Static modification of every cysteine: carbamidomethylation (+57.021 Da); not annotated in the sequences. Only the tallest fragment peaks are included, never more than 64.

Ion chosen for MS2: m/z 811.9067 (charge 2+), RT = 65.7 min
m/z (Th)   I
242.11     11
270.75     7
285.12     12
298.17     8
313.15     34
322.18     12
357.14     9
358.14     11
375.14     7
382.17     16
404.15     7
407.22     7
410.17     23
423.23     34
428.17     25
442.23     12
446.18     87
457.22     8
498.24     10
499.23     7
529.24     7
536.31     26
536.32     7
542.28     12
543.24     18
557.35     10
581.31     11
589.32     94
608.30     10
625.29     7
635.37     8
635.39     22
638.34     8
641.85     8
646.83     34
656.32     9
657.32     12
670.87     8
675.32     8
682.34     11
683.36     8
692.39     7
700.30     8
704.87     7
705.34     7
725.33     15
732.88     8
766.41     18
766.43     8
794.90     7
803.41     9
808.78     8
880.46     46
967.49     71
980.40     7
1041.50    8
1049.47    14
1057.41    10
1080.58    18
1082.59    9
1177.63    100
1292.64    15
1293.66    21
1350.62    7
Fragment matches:
322.18,y_2+
423.23,y_3+
536.32,y_4+
635.39,y_5+
766.43,y_6+
880.46,y_7+
967.49,y_8+
1080.58,y_9+
1177.63,y_10+
589.32,y_10++
1292.64,y_11+
646.83,y_11++
682.34,y_12++
732.88,y_13++
446.18,b_5+
543.24,b_6+
656.32,b_7+
242.11,b_3-H2O+
313.15,b_4-H2O+
428.17,b_5-H2O+
725.33,b_8-H2O+
803.41,parent-NH3++
298.17,internal-PLS
1293.66,y_11+ isotope
Peptide: ASTADPLSNMVLTFR
Probability: 0.99
Molecular formula: C70H115N19O23S
Precursor mass error: -9.0 ppm
Explained intensity: 64%
Neutral mass: 1621.799 Da
Order not shown by the fragments: A1-S2, F14-R15

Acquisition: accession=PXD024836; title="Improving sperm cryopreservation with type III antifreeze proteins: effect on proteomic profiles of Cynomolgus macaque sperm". Recorded for this sample: organism: Macaca fascicularis; material: sperm. Protein digestion was performed with trypsin. Run on timsTOF Pro.